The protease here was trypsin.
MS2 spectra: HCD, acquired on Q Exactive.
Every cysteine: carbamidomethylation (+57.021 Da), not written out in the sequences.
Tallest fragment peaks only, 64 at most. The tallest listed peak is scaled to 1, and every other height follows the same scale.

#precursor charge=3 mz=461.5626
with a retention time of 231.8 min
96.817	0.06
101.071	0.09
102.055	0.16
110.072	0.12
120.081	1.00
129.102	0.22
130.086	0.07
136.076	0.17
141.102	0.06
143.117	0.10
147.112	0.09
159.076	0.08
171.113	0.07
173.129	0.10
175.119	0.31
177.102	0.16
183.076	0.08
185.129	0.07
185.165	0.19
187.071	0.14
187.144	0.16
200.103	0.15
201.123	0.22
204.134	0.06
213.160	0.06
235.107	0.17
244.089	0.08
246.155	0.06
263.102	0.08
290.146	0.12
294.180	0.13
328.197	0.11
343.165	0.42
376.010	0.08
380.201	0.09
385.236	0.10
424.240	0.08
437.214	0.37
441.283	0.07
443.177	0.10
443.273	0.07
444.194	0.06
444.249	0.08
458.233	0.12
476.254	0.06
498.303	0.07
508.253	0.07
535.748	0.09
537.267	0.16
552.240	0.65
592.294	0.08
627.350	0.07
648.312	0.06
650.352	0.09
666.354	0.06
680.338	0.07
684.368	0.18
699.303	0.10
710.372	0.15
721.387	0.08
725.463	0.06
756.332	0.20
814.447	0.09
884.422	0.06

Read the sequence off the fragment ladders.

Neutral mass 1381.666 Da (precursor m/z 461.5626, 3+).

Here is the y series, read from the C-terminus and starting from water plus a proton (19.018):
y1 175.119: +156.101 = R
y2 290.146: +115.027 = D
y3 437.214: +147.068 = F
y4 552.240: +115.026 = D
y5 699.303: +147.063 = F
y6 756.332: +57.029 = G
From the last y ion to the whole peptide (MH+): 626.34 = an unassigned stretch

b ions in order from the N-terminus, measured from a proton (1.007):
b? 328.197: +327.190 = an unassigned stretch
b? 441.283: +113.086 = L/I
b? 498.303: +57.020 = G
b? 627.350: +129.047 = E
b? 684.368: +57.018 = G

What the steps support is <327.190>LGEGFDFDR; they leave the rest open. Leu and Ile weigh the same, so both are written L.

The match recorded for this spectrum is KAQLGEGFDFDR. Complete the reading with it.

The gap of 327.190 is KAQ, calculated 327.191.
The peptide's calculated mass is 1381.663 Da.

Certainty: confident
Peak assignments: 101.071 is imm. Q, 102.055 is imm. E, 120.081 is imm. F, 175.119 is y(1), 290.146 is y(2), 328.197 is b(3), 437.214 is y(3), 441.283 is b(4), 498.303 is b(5), 552.240 is y(4), 627.350 is b(6), 666.354 is b(7)-18, 684.368 is b(7), 699.303 is y(5), 756.332 is y(6)